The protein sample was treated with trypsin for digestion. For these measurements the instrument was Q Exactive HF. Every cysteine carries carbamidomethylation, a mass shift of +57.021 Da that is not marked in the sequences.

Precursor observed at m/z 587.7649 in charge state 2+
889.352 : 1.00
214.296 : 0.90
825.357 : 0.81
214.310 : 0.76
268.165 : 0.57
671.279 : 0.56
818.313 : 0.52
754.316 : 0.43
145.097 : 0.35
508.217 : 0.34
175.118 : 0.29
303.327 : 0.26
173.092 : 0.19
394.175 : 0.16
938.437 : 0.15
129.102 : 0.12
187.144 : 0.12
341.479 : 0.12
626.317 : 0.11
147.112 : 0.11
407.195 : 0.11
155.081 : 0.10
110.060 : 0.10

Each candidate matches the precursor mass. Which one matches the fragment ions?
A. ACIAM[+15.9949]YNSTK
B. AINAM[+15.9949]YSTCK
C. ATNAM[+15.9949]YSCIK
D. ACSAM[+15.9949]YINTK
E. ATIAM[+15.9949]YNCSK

Candidate E, ATIAM[+15.9949]YNCSK. b and y ions with a match: 1 for A, 1 for B, 2 for C, 1 for D and 7 for E.

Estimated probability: 99%
Peak identities: y1-18 (129.10) | a2 (145.10) | y1 (147.11) | b2-18 (155.08) | b2 (173.09) | b3-18 (268.17) | y3 (394.18) | y4 (508.22) | y5 (671.28) | y6-64 (754.32) | y6 (818.31) | y7-64 (825.36) | y7 (889.35) | y8-64 (938.44)